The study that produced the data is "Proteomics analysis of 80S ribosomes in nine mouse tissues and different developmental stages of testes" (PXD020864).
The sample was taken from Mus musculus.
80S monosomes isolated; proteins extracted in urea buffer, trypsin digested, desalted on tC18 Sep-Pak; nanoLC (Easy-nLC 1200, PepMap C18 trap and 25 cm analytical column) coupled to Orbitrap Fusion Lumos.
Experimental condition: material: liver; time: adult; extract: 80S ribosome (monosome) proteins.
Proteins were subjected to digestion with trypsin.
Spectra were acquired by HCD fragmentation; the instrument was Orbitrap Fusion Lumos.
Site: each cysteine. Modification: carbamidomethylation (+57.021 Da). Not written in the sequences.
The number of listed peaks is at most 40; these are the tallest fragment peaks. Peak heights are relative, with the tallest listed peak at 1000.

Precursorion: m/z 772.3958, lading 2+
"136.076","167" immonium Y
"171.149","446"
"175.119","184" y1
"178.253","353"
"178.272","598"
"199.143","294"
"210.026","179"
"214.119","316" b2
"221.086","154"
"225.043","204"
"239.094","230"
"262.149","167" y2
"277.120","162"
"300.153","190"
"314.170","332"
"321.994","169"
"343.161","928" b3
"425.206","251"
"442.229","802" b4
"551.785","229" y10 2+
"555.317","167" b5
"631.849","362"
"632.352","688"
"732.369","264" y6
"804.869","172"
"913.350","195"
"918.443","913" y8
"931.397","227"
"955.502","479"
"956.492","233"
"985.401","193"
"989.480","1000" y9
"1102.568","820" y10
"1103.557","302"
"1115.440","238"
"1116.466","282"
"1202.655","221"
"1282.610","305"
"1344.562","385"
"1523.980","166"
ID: [Carbamyl]-VAEVLAGEGHLYSR - good, 85%; alternatively none of these - speculative, 15%
Mods: carbamylation on the N-terminus
Elemental formula: C67H106N20O22
Calculated monoisotopic mass: 1542.7791 Da
Mass error: -1.3 ppm
Explained intensity: 43%
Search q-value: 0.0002
Observed mass: 1542.777 Da
Order not fixed by the main ion series: V1-A2, G7-E8, G9-Y12